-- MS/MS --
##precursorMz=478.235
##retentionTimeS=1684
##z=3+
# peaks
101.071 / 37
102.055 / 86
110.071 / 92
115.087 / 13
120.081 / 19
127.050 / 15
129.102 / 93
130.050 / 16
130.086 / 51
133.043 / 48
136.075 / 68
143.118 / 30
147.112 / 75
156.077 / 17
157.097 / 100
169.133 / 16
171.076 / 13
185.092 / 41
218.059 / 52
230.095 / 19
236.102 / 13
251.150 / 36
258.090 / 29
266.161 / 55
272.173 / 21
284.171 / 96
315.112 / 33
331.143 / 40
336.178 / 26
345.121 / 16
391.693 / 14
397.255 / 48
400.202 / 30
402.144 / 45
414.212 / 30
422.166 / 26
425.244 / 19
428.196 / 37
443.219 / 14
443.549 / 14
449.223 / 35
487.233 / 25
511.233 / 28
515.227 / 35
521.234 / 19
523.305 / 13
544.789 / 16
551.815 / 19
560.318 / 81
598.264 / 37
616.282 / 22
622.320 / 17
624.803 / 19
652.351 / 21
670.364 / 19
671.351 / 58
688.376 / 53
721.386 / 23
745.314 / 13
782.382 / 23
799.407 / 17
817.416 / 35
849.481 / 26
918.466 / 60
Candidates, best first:
1. SPC[Carbamidomethyl]GLTEQYLHK	highly likely
2. PSC[Carbamidomethyl]GLTEQYLHK	less likely
The order of two neighbouring residues is in doubt.
Formula: C62H97N17O20S | Explained intensity: 77% | Bonds covered: 11 of 11 | Measured neutral mass: 1431.683 Da | Residues whose order the peaks leave open: none
Marked peaks (first sequence):
- immonium Q, 101.071
- immonium E, 102.055
- immonium H, 110.071
- y1-18, 129.102
- y1-17, 130.086
- immonium C(cam), 133.043
- immonium Y, 136.075
- y1, 147.112
- a2, 157.097
- b2, 185.092
- internal-C[Carbamidomethyl]G, 218.059
- internal-PC[Carbamidomethyl]-28, 230.095
- internal-LH, 251.150
- internal-PC[Carbamidomethyl], 258.090
- y2-18, 266.161
- y2, 284.171
- internal-PC[Carbamidomethyl]G, 315.112
- internal-C[Carbamidomethyl]GL, 331.143
- y5-17^2, 336.178
- b3, 345.121
- y3, 397.255
- b4, 402.144
- internal-YLH, 414.212
- internal-PC[Carbamidomethyl]GL, 428.196
- y11^3, 449.223
- a5, 487.233
- b5, 515.227
- y9^2, 544.789
- y4, 560.318
- b6-18, 598.264
- y10^2, 624.803
- y5-17, 671.351
- y5, 688.376
- b7, 745.314
- y6-18, 799.407
- y6, 817.416
- y7, 918.466

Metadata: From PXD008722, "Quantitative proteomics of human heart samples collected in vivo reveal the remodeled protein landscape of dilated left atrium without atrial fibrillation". The sample was sourced from Homo sapiens. Digestion was done with trypsin. Fragmentation was carried out by HCD, with Q Exactive as the instrument.